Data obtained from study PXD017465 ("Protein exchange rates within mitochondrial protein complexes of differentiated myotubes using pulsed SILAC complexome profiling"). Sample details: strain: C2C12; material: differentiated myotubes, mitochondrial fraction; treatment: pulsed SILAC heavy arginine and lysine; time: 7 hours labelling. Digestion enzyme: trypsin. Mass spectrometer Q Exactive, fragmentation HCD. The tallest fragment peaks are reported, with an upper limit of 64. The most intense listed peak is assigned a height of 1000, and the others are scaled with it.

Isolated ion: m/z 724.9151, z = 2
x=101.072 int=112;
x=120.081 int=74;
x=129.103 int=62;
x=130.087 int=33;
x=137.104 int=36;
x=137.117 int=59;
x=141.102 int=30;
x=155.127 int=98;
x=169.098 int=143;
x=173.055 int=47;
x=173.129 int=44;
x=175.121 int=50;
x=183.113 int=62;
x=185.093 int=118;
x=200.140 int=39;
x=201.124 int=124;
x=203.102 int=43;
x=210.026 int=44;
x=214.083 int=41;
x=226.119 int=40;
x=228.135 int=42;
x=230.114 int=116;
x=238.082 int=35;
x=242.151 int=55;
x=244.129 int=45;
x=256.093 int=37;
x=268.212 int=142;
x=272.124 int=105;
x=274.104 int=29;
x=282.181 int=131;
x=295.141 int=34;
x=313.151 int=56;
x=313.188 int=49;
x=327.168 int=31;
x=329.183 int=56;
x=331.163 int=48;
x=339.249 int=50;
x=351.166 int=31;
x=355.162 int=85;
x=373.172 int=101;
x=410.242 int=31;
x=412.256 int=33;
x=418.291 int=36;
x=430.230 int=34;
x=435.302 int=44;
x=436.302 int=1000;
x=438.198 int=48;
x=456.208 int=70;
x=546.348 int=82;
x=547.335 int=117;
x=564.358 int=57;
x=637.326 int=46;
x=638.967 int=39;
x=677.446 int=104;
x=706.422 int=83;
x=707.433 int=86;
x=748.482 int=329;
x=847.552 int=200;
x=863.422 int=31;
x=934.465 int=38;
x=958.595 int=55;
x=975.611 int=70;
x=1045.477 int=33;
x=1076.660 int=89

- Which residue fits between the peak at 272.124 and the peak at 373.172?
  It works out to 101.048, which fits threonine (T) (residue mass 101.048).

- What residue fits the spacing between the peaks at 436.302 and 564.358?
  Subtraction gives 128.056, which matches the residue mass of glutamine (Q) (128.059).

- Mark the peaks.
  155.127 = y1, 268.212 = y2, 339.249 = y3, 436.302 = y4, 564.358 = y5, 677.446 = y6, 748.482 = y7, 847.552 = y8, 975.611 = y9, 1076.660 = y10, 173.055 = b2, 272.124 = b3, 373.172 = b4, 137.117 = y1-H2O, 418.291 = y4-H2O, 547.335 = y5-NH3, 355.162 = b4-H2O, 456.208 = b5-H2O, 244.129 = a3, 141.102 = int PA-CO, 169.098 = int PA, 173.129 = int VT-CO, 183.113 = int VT-H2O, 185.093 = int TT-H2O, 200.140 = int QV-CO, 201.124 = int VT, 203.102 = int TT, 226.119 = int QP, 228.135 = int QV, 230.114 = int TQ, 242.151 = int LQ, 282.181 = int PAL, 313.151 = int TTQ-H2O, 313.188 = int ALQ, 329.183 = int TQV, 331.163 = int TTQ, 410.242 = int ALQP, 412.256 = int QVAL, 430.230 = int VTTQ, 101.072 = imm. Q

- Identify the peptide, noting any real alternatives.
    GDVTTQVALQPALK[Label:13C(6)15N(2)], probability 99%

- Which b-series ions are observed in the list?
  b2, b3 and b4.

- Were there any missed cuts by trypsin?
  Zero.